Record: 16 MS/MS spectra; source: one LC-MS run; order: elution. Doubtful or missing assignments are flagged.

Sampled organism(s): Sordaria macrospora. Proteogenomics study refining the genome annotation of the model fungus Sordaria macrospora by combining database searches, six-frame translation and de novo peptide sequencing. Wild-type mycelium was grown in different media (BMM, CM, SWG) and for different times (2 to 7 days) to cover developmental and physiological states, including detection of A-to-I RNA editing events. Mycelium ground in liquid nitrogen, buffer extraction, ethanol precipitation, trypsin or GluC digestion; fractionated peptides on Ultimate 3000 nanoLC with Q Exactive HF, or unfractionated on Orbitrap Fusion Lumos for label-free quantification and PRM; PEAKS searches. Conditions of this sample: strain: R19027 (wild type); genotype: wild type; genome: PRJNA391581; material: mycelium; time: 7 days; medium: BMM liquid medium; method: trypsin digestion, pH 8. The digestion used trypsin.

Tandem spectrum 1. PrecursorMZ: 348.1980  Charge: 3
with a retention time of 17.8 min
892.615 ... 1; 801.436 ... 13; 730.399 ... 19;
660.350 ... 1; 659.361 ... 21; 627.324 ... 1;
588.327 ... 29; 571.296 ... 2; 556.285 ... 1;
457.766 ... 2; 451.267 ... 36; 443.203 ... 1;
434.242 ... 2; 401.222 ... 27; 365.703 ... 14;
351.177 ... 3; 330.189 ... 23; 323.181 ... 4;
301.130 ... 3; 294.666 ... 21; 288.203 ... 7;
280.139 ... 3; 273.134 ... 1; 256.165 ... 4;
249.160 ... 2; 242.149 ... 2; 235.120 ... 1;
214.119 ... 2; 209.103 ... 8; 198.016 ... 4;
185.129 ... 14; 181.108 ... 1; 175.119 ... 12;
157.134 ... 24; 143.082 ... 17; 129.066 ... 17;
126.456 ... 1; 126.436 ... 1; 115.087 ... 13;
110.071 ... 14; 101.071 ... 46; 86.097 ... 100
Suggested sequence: QVRAEQRR
Match confidence: 30%
Annotation:
175.119 → y_1
588.327 → y_4
294.666 → y_4(2+)
659.361 → y_5
330.189 → y_5(2+)
457.766 → y_7(2+)
571.296 → y_4-NH3
101.071 → a_1

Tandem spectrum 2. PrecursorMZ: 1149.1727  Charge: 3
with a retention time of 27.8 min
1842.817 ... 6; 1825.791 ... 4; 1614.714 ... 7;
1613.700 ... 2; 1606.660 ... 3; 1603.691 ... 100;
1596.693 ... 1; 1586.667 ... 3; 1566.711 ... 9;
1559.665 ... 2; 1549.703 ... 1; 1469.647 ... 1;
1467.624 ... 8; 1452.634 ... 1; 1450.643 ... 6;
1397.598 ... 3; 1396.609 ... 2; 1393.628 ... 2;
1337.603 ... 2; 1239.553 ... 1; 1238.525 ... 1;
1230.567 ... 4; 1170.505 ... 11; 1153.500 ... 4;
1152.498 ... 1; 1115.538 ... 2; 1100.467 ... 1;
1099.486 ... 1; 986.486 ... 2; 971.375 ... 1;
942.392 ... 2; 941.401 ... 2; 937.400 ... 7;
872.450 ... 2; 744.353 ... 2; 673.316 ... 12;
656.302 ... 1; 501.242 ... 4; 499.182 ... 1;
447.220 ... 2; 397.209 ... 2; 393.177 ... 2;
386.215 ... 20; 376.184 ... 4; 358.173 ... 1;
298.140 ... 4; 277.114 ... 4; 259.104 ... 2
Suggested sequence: no peptide assigned

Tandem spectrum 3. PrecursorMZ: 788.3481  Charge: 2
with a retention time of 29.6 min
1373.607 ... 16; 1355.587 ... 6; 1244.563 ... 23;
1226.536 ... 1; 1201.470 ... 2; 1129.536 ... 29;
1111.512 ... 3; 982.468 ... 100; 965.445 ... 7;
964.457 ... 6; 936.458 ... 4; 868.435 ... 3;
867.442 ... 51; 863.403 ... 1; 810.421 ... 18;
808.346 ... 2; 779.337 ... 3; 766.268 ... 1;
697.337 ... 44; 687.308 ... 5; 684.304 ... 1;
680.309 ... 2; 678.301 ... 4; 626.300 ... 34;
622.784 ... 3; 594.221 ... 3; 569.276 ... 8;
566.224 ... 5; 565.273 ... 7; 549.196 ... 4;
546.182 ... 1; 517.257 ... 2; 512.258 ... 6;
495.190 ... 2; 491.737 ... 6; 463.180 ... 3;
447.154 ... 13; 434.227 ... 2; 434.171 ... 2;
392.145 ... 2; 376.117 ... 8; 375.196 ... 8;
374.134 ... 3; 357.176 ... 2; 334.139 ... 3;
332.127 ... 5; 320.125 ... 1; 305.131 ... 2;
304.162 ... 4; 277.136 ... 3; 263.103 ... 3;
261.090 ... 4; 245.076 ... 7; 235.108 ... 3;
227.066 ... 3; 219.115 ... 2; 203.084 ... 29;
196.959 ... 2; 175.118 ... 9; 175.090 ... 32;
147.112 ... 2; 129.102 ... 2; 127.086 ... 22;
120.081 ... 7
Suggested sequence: unidentified

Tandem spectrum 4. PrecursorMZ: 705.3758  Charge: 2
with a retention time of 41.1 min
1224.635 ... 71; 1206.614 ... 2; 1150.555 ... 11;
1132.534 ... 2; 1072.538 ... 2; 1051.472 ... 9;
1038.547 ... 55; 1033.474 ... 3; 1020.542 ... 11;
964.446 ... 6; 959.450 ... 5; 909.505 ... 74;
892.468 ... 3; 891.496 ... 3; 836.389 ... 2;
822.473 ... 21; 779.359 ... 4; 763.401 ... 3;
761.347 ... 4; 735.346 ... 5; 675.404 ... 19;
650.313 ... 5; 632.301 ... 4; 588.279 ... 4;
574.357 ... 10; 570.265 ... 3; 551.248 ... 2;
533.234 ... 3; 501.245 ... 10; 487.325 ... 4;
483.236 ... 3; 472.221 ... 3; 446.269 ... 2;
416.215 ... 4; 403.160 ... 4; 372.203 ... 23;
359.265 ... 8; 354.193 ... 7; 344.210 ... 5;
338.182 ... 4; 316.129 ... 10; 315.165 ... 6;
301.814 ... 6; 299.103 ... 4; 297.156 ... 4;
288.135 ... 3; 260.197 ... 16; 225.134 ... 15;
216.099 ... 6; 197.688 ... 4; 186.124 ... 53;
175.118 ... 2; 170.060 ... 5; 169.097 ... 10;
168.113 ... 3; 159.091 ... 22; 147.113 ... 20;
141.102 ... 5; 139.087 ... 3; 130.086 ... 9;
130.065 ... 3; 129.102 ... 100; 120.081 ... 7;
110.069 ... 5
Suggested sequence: unidentified

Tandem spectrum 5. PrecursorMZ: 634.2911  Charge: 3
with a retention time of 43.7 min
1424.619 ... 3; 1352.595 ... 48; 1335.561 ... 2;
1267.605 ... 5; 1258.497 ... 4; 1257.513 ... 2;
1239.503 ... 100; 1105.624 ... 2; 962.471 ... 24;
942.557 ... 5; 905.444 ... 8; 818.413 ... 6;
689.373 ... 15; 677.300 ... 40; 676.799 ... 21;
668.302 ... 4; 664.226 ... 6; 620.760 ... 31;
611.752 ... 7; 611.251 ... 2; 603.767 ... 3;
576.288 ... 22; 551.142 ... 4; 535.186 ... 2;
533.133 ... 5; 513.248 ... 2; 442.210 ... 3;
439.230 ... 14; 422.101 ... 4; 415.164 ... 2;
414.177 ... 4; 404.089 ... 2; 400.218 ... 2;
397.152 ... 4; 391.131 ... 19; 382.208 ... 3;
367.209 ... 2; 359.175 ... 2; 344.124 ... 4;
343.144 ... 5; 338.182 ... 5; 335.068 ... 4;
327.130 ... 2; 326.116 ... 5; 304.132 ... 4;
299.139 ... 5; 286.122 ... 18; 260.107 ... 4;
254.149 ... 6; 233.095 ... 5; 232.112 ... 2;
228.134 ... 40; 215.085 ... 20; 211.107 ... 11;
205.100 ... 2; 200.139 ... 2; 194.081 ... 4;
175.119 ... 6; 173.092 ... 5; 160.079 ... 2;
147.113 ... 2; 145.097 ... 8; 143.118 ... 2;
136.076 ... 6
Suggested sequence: none found

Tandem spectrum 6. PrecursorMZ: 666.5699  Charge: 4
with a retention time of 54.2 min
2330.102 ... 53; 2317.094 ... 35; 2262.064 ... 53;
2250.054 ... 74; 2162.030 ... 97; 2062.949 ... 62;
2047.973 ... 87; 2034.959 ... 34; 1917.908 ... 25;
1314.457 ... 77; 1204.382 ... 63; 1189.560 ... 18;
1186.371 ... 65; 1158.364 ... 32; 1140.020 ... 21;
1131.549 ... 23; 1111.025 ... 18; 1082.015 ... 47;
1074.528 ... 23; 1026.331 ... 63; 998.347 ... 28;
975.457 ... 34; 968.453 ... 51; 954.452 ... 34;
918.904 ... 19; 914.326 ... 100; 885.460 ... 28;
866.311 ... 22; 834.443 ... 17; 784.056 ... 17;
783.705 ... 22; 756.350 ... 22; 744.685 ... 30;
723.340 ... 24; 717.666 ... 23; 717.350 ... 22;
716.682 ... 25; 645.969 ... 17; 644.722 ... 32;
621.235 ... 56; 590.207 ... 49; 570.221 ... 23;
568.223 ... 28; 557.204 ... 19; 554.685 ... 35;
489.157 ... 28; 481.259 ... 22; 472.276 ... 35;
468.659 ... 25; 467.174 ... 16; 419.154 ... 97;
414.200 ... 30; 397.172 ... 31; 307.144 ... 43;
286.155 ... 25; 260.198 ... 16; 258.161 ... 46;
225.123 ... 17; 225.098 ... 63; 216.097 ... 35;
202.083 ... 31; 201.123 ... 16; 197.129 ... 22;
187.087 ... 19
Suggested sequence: not identified

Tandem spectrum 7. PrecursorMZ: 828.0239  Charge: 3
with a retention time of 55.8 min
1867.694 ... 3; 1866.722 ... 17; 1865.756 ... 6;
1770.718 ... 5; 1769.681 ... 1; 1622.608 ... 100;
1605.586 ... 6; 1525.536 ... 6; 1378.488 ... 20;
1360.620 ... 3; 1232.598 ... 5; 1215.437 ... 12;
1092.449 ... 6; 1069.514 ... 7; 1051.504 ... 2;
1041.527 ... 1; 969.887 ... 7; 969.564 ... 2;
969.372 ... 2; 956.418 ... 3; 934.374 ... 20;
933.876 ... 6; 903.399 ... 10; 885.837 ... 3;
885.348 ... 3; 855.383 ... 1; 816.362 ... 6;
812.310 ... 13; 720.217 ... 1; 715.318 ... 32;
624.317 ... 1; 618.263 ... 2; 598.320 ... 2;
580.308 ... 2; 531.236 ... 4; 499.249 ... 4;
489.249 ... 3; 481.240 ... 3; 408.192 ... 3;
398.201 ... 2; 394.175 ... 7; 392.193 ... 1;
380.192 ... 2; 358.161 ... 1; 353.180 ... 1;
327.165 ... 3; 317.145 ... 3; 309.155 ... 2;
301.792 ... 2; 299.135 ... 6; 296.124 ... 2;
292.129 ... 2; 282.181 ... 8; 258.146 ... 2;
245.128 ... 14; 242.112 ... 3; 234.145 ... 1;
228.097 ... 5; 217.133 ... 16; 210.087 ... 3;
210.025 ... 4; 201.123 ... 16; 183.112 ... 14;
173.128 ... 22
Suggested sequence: no confident match

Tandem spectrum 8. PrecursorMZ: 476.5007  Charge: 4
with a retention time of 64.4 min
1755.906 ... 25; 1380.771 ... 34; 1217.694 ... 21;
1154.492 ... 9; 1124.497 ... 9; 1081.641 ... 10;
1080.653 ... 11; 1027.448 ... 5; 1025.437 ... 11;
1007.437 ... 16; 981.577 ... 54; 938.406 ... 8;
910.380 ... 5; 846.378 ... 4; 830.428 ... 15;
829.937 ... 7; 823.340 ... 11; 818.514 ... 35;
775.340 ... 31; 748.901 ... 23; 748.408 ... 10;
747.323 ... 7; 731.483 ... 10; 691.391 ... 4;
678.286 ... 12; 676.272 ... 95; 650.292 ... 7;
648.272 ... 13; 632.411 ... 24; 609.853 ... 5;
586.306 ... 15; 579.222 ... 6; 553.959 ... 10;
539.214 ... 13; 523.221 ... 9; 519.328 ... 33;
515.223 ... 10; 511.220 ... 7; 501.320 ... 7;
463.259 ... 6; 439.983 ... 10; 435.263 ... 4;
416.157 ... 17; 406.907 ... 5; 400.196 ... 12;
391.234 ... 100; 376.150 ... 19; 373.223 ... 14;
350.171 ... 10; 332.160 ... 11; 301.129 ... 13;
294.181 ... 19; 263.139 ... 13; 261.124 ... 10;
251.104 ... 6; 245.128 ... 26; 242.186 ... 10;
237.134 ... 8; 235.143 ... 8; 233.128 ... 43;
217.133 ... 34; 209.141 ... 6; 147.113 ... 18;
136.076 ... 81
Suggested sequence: unknown

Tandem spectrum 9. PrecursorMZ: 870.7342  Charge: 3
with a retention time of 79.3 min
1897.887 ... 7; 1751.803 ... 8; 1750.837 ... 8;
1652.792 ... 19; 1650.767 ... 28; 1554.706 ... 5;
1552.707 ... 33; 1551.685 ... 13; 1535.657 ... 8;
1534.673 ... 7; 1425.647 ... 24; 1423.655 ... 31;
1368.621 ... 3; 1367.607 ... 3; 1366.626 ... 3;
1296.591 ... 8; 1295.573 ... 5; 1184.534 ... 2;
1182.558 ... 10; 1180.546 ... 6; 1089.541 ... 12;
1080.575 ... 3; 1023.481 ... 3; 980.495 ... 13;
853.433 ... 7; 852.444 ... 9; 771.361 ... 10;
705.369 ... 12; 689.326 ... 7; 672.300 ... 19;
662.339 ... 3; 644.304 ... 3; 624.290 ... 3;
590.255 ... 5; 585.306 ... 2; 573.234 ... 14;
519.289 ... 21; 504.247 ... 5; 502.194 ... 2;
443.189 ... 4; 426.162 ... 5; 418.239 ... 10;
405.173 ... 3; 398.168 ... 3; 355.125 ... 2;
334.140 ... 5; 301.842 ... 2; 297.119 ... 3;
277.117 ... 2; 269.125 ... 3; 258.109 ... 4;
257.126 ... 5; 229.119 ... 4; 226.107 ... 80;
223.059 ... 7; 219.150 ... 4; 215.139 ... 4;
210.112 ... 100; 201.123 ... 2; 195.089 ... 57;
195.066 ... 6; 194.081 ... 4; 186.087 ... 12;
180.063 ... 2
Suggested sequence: no confident match

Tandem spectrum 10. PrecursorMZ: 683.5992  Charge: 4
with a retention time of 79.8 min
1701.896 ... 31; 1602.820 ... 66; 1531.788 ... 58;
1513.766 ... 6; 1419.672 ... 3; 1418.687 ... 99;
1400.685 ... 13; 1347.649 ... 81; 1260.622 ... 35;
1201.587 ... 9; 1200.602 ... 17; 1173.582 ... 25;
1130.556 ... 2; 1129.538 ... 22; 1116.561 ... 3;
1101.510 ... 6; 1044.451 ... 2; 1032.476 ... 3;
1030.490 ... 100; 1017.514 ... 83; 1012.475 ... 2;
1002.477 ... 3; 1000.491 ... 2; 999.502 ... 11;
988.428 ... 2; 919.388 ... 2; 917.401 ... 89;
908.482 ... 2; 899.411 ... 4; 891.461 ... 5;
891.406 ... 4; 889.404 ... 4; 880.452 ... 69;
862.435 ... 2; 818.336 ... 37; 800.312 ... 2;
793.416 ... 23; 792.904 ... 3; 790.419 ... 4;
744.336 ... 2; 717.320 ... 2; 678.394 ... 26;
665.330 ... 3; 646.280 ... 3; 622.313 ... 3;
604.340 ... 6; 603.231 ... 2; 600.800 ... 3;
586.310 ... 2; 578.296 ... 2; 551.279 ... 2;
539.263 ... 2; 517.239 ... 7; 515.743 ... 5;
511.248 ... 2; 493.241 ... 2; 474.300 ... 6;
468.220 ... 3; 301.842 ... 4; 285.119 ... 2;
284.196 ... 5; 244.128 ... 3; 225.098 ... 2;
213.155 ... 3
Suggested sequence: unidentified

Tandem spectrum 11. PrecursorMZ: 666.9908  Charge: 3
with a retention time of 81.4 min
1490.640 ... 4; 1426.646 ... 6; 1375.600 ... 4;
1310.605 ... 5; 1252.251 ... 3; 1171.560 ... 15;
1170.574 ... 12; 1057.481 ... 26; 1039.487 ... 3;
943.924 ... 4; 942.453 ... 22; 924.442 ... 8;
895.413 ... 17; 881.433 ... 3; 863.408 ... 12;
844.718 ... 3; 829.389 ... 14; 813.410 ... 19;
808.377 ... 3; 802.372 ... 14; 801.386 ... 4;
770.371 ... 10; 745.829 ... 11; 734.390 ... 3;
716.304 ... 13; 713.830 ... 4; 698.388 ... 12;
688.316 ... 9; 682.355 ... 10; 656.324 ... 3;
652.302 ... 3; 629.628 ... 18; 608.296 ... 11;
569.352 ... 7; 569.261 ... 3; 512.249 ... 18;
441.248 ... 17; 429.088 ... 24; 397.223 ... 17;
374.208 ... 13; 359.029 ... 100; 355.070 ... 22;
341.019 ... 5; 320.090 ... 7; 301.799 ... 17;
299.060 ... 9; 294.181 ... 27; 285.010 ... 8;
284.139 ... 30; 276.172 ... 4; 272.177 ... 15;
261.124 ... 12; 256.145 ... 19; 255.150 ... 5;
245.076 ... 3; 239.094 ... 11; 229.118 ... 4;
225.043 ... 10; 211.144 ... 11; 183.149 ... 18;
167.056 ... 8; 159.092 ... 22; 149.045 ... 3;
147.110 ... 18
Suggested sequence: no confident match

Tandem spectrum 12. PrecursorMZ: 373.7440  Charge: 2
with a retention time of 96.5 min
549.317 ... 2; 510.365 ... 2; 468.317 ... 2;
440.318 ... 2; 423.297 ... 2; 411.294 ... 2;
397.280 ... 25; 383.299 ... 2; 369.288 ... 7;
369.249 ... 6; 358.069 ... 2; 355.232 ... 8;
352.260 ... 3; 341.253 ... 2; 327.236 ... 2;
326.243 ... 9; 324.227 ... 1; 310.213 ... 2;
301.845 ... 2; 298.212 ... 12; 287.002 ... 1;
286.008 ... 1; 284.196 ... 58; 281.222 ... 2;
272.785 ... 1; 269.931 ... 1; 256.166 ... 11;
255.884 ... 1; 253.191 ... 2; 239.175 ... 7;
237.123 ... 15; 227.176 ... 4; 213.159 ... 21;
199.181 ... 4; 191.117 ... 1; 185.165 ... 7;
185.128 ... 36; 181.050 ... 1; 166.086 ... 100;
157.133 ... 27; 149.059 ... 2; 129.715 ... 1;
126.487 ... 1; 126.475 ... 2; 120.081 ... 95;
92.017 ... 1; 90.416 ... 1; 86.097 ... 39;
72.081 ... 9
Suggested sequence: unidentified

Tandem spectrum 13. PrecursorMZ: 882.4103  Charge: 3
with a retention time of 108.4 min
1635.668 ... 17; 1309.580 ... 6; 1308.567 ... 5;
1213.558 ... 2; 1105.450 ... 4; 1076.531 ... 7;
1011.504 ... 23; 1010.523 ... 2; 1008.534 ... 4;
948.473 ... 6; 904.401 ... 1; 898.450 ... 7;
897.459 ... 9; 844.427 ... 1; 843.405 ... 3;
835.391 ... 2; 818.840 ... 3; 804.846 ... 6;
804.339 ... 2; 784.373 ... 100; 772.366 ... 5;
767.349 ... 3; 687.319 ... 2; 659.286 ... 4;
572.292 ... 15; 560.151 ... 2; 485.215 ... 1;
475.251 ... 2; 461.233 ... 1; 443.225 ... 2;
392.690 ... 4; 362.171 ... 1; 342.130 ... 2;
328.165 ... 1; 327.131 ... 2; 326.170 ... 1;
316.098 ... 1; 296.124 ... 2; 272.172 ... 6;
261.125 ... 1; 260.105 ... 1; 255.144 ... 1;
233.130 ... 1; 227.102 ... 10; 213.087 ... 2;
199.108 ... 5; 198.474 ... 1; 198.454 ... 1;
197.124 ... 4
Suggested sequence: no peptide assigned

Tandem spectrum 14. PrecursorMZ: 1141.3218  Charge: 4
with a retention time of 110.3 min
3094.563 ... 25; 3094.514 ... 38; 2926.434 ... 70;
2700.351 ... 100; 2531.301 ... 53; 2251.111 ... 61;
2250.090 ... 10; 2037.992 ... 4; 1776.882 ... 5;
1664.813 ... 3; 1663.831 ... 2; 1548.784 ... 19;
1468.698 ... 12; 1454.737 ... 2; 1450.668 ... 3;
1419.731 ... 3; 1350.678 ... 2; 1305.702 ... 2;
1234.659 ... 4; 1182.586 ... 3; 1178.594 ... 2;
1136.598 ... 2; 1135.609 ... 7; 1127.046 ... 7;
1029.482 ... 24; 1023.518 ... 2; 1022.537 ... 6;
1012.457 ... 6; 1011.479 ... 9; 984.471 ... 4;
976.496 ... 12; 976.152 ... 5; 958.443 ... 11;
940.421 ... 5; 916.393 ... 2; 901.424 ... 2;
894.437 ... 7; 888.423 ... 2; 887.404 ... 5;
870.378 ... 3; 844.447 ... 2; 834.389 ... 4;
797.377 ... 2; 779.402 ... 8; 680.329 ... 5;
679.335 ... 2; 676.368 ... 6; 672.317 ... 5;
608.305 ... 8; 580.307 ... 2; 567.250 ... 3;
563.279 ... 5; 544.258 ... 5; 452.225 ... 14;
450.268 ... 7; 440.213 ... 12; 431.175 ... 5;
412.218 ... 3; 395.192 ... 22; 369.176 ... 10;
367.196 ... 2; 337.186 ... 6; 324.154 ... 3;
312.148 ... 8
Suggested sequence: unidentified

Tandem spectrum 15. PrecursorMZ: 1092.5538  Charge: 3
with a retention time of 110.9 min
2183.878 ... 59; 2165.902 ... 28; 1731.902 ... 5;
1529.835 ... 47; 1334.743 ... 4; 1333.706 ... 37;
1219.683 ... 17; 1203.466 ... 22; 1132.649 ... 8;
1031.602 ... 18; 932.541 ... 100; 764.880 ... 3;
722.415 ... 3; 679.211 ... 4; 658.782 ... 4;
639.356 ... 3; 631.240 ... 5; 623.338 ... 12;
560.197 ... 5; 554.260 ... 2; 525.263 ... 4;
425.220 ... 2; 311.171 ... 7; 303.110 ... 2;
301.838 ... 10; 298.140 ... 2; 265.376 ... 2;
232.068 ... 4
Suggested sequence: no peptide assigned

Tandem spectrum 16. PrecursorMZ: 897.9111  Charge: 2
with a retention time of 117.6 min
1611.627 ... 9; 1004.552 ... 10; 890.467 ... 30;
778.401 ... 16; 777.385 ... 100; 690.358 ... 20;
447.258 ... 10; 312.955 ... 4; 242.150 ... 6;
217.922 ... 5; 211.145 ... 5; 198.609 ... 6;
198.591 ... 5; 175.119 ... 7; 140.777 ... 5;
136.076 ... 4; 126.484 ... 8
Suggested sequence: unidentified